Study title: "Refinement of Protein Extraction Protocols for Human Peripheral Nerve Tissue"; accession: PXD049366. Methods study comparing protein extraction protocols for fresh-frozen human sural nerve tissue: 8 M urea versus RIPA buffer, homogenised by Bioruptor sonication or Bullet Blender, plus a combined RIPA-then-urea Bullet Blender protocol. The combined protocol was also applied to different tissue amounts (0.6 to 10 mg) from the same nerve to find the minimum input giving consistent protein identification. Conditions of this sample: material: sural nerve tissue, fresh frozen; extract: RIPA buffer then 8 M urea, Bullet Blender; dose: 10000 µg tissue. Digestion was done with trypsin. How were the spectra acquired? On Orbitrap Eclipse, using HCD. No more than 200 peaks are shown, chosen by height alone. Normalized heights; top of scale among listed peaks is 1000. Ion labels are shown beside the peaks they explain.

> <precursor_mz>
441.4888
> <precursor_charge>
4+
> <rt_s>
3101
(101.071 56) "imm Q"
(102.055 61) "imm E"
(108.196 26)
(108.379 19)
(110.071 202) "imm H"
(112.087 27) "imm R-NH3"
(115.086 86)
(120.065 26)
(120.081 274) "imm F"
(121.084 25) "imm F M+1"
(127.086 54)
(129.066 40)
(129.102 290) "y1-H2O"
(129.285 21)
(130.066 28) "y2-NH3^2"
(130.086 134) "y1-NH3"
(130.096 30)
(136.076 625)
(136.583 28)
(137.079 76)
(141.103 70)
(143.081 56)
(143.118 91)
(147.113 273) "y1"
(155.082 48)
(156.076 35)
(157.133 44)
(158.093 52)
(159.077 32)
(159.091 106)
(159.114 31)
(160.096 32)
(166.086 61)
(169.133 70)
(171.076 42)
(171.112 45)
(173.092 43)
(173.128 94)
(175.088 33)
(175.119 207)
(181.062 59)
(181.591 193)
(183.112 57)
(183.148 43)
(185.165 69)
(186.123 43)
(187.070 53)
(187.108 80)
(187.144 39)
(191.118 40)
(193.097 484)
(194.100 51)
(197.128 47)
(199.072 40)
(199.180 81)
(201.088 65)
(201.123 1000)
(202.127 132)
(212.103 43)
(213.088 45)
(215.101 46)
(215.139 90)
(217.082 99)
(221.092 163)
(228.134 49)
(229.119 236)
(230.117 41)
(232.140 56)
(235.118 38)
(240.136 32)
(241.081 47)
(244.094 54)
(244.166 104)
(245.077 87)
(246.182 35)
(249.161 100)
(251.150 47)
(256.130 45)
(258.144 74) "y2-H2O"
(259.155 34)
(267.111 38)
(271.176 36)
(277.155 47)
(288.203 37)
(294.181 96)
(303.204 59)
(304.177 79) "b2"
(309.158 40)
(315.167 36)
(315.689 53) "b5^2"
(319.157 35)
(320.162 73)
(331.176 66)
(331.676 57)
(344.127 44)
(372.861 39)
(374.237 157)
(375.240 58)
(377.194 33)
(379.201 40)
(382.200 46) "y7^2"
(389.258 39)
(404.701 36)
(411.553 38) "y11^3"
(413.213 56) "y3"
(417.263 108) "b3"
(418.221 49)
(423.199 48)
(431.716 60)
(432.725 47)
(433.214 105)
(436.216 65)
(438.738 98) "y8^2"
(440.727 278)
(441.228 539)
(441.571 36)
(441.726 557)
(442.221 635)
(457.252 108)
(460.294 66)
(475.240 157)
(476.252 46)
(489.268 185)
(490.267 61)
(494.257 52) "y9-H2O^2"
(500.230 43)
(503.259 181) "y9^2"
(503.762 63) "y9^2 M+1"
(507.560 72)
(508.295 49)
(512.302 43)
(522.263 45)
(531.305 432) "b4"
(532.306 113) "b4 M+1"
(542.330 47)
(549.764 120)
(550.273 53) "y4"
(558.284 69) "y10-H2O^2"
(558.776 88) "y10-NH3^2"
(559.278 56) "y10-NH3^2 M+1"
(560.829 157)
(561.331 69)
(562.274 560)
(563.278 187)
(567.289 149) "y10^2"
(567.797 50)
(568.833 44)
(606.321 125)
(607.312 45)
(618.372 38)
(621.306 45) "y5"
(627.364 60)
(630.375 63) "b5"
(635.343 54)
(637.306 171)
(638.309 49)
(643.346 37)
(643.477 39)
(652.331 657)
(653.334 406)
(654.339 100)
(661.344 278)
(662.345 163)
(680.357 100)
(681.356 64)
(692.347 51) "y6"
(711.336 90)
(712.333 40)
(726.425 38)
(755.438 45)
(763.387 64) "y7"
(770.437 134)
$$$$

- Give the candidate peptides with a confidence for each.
  RFLNVQELAAAHHEK - secure